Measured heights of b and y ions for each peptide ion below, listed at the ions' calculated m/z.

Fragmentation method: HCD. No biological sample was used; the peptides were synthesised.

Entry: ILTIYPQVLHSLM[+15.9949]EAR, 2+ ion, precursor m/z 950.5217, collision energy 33
1. (175.12,616) [y1]
2. (227.18,615) [b2]
3. (246.16,299) [y2]
4. (328.22,709) [b3]
5. (375.20,57) [y3]
6. (441.31,101) [b4]
7. (648.84,443) [y11^2+]
8. (722.35,188) [y6]
9. (730.37,176) [y12^2+]
10. (859.41,191) [y7]
11. (972.49,229) [y8]
12. (1071.56,106) [y9]
13. (1199.62,99) [y10]
14. (1296.67,999) [y11]
15. (1459.74,291) [y12]
16. (1572.82,93) [y13]

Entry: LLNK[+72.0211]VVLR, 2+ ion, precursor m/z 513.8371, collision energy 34
1. (175.12,228) [y1]
2. (227.18,132) [b2]
3. (288.20,99) [y2]
4. (341.22,29) [b3]
5. (343.73,10) [y5^2+]
6. (370.24,16) [b6^2+]
7. (387.27,180) [y3]
8. (400.75,43) [y6^2+]
9. (457.30,13) [y7^2+]
10. (486.34,306) [y4]
11. (541.33,106) [b4]
12. (686.46,215) [y5]
13. (739.47,10) [b6]
14. (800.50,999) [y6]
15. (913.58,177) [y7]

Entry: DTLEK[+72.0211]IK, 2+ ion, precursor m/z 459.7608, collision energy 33
1. (147.11,251) [y1]
2. (217.08,305) [b2]
3. (260.20,290) [y2]
4. (330.17,234) [b3]
5. (351.72,44) [y5^2+]
6. (459.21,71) [b4]
7. (460.31,507) [y3]
8. (589.36,999) [y4]
9. (702.44,722) [y5]
10. (803.49,13) [y6]

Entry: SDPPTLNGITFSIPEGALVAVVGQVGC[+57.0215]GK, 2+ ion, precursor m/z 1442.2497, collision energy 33
1. (204.13,174) [y2]
2. (421.19,620) [y4]
3. (520.25,437) [y5]
4. (611.30,290) [b6]
5. (648.31,240) [y6]
6. (705.33,841) [y7]
7. (804.40,870) [y8]
8. (895.45,328) [b9]
9. (903.47,363) [y9]
10. (974.51,293) [y10]
11. (1073.58,358) [y11]
12. (1186.66,240) [y12]
13. (1341.22,281) [y27^2+]
14. (1540.82,999) [y16]

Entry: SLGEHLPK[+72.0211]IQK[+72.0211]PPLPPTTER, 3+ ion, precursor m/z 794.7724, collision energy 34
1. (175.12,323) [y1]
2. (201.12,105) [b2]
3. (258.14,143) [b3]
4. (304.16,27) [y2]
5. (350.68,129) [y6^2+]
6. (405.21,36) [y3]
7. (455.75,29) [y8^2+]
8. (504.28,330) [y9^2+]
9. (524.25,66) [b5]
10. (603.31,37) [y5]
11. (637.33,190) [b6]
12. (688.38,59) [b11^2+]
13. (700.36,353) [y6]
14. (813.45,36) [y7]
15. (910.50,194) [y8]
16. (934.50,119) [b8]
17. (1007.55,563) [y9]
18. (1047.58,91) [b9]
19. (1104.60,999) [b19^2+]
20. (1175.64,121) [b10]
21. (1207.67,44) [y10]
22. (1375.76,57) [b11]

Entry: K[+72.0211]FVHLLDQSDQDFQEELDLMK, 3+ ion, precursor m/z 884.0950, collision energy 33
1. (147.11,301) [y1]
2. (278.15,182) [y2]
3. (348.19,57) [b2]
4. (349.21,40) [b5^2+]
5. (391.24,207) [y3]
6. (447.26,119) [b3]
7. (463.26,153) [b7^2+]
8. (506.26,235) [y4]
9. (527.29,999) [b8^2+]
10. (584.32,262) [b4]
11. (619.35,128) [y5]
12. (628.32,38) [b10^2+]
13. (697.40,371) [b5]
14. (748.39,161) [y6]
15. (810.49,363) [b6]
16. (877.43,273) [y7]
17. (925.51,389) [b7]
18. (1005.49,162) [y8]
19. (1053.57,178) [b8]
20. (1140.60,96) [b9]
21. (1152.56,189) [y9]
22. (1255.63,135) [b10]
23. (1267.59,156) [y10]
24. (1383.69,36) [b11]
25. (1395.65,27) [y11]
26. (1498.72,76) [b12]

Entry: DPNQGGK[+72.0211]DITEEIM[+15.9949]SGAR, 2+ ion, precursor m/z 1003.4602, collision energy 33
1. (175.12,719) [y1]
2. (213.09,580) [b2]
3. (303.18,349) [y3]
4. (390.21,302) [y4]
5. (455.19,349) [b4]
6. (537.24,349) [y5]
7. (650.33,308) [y6]
8. (908.41,680) [y8]
9. (1009.46,882) [y9]
10. (1122.55,674) [y10]
11. (1237.57,898) [y11]
12. (1494.71,522) [y13]
13. (1551.73,999) [y14]